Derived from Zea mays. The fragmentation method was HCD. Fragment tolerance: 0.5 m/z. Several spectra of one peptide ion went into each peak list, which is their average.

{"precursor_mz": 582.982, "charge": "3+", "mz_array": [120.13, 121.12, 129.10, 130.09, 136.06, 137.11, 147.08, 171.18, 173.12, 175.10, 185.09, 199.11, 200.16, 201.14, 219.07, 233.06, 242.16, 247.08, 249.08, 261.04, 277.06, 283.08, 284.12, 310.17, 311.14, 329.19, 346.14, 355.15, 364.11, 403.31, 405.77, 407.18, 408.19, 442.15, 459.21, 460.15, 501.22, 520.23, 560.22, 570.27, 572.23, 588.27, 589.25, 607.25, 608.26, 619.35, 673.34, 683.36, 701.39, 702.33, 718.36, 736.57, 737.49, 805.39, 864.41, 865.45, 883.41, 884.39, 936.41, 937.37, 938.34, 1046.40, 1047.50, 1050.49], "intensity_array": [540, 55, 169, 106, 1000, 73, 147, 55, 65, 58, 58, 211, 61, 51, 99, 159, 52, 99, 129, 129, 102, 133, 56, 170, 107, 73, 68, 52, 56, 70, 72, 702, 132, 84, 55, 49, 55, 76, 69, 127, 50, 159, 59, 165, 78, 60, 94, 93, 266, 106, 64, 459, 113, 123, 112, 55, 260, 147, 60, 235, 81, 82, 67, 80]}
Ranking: {"KISATSIYFQ[Deamidated]SLPYK": "99%"}
PTMs: deamidation on Q10; Formula: C83H127N17O24; Monoisotopic mass: 1745.9240 Da; Matched intensity: 63%; Order not shown by the fragments: K1-I2, A4-T5
Annotated peaks: 147.08 y1 +K; 310.17 y2 +Y; 407.18 y3 +P; 520.23 y4 +L; 607.25 y5 +S; 736.57 y6 +Q[Deamidated]; 883.41 y7 +F; 442.15 y7^2+; 1046.40 y8 +Y; 242.16 b2 +KI; 329.19 b3 +S; 501.22 b5 +AT; 588.27 b6 +S; 701.39 b7 +I; 864.41 b8 +Y; 129.10 y1-H2O; 718.36 y6-H2O; 570.27 b6-H2O; 683.36 b7-H2O; 120.13 immonium F; 136.06 immonium Y; 408.19 y3 isotope; 608.26 y5 isotope; 702.33 b7 isotope; 737.49 y6 isotope; 884.39 y7 isotope; 1047.50 y8 isotope